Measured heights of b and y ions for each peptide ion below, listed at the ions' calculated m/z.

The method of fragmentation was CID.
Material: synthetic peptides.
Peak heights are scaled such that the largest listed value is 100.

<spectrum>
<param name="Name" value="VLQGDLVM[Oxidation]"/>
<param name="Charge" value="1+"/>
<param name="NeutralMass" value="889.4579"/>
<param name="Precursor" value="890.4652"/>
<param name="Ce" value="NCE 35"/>
<mass>265.122 341.218 378.206 398.240 493.233 513.267 550.254 626.351 678.313 725.419 791.397</mass>
<abundance>2 2 4 1 2 17 11 45 37 100 6</abundance>
<ann>"y2" "b3" "y3" "b4" "y4" "b5" "y5" "b6" "y6" "b7" "y7"</ann>
</spectrum>

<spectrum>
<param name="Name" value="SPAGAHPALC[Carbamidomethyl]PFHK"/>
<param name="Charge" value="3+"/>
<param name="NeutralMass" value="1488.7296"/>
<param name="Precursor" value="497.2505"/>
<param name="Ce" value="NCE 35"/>
<mass>185.092 256.129 261.127 309.653 345.172 401.714 436.726 481.729 485.252 521.247 528.293 553.782 589.300 618.299 653.330 672.319 688.324 689.337 701.856 801.408 802.421 969.497</mass>
<abundance>7 4 9 3 5 3 1 5 36 23 6 4 5 23 100 3 7 2 3 5 2 3</abundance>
<ann>"b2" "b3" "b6^2" "b7^2" "b8^2" "b9^2" "y7^2" "b10^2" "y8^2" "b6" "y4" "y9^2" "y10^2" "b7" "y12^2" "b13^2" "y5" "b8" "y13^2" "y6" "b9" "y8"</ann>
</spectrum>

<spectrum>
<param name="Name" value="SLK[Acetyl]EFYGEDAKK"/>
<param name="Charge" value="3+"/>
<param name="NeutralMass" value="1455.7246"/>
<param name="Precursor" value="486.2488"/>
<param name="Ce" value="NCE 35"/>
<mass>201.123 324.174 346.245 371.229 405.705 461.272 479.237 500.271 543.759 590.314 628.812 647.340 685.354 810.403</mass>
<abundance>4 3 1 4 2 2 3 1 14 1 100 10 2 2</abundance>
<ann>"b2" "b5^2" "y3" "b3" "b6^2" "y4" "y8^2" "b4" "y9^2" "y5" "y10^2" "b5" "y11^2" "b6"</ann>
</spectrum>

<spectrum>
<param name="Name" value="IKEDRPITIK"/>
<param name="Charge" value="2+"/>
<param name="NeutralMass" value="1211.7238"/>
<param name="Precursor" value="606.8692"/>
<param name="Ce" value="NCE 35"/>
<mass>242.186 260.197 286.194 361.245 364.245 371.229 421.758 426.751 474.329 477.274 486.256 533.816 550.327 571.381 642.357 727.482 739.410 842.509 852.494 953.541 971.552 1066.625 1099.647</mass>
<abundance>18 11 7 17 3 20 4 4 3 32 79 56 100 30 28 86 4 41 34 38 94 75 4</abundance>
<ann>"b2" "y2" "y5^2" "y3" "y6^2" "b3" "y7^2" "b7^2" "y4" "b8^2" "b4" "b9^2" "y9^2" "y5" "b5" "y6" "b6" "y7" "b7" "b8" "y8" "b9" "y9"</ann>
</spectrum>